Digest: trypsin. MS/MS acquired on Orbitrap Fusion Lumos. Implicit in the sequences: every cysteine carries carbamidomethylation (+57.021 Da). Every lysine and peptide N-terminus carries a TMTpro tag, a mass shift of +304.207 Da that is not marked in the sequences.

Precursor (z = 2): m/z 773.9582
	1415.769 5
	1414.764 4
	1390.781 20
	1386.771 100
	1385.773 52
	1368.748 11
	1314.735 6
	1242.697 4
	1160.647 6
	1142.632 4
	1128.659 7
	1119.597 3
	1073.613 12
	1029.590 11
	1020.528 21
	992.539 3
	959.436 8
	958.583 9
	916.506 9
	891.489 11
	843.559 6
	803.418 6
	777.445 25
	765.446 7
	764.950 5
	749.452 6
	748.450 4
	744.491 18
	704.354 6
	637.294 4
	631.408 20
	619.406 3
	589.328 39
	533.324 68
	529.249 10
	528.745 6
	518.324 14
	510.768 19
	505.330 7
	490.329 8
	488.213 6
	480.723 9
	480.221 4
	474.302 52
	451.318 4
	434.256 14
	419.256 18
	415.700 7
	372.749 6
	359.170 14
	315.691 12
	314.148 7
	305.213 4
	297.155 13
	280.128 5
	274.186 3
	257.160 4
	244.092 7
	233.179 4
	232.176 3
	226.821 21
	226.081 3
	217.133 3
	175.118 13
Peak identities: y1 +R = 175.118 | y2 +V = 274.186 | y4 +SI = 474.302 | y5 +D = 589.328 | y6 +D = 704.354 | y7 +V = 803.418 | y8 +L = 916.506 | y9 +L = 1029.590 | y10 +V = 1128.659 | b1 +N = 419.256 | b2 +V = 518.324 | b3 +L = 631.408 | b4 +L = 744.491 | b5 +V = 843.559 | b6 +D = 958.583 | b7 +D = 1073.613 | b8 +S = 1160.647 | y2-NH3 = 257.160 | b8-H2O = 1142.632 | a2 = 490.329 | precursor-H2O 2+ = 764.950 | precursor-NH3 2+ = 765.446 | tag ion = 305.213
Rank 1: NVLLVDDSIVR
Estimated confidence: near certain, 99%
PTMs: only the fixed ones
Elemental formula: C62[13C]7H120N16[15N]2O21
Calculated monoisotopic mass: 1545.9051 Da
Precursor mass error: -2.1 ppm
Explained intensity: 34%
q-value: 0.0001
Observed mass: 1545.902 Da